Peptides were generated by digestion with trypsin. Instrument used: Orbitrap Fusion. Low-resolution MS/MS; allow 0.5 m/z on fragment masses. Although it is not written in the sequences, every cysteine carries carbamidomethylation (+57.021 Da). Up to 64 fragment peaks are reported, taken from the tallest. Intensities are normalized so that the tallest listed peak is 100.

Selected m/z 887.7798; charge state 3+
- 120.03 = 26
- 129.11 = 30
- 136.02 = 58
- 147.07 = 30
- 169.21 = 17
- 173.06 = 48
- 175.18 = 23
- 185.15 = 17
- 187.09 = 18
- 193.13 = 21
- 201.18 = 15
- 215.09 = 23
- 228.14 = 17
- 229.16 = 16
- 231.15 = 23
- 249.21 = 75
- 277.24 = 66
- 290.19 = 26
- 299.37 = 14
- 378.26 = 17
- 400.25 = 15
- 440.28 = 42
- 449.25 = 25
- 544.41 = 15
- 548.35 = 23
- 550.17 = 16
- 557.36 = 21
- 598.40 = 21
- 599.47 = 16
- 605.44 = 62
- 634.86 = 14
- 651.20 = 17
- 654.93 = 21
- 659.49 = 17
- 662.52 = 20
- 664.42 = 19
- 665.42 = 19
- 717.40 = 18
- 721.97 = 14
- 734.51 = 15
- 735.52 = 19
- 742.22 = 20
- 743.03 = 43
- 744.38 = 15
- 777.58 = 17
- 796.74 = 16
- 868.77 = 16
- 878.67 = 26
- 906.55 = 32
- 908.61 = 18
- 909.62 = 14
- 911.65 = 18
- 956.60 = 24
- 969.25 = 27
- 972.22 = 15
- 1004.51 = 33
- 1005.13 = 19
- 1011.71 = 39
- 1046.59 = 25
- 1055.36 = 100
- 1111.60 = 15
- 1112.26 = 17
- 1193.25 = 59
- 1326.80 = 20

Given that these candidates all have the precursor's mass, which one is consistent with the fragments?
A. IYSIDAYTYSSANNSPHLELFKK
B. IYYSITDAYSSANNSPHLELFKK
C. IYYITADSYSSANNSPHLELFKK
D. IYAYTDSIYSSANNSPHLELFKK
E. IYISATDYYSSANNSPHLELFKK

C, sequence IYYITADSYSSANNSPHLELFKK.

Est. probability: 0.99
Ion assignments: [(147.07, "y1"), (664.42, "y5"), (777.58, "y6"), (1011.71, "y8"), (550.17, "y9(2+)"), (1326.80, "y11"), (743.03, "y13(2+)"), (911.65, "y16(2+)"), (969.25, "y17(2+)"), (1004.51, "y18(2+)"), (1055.36, "y19(2+)"), (1193.25, "y21(2+)"), (277.24, "b2"), (440.28, "b3"), (659.49, "b12-18(2+)"), (249.21, "a2"), (1111.60, "y20(2+) or b20-18(2+)"), (120.03, "imm(F)"), (136.02, "imm(Y)")]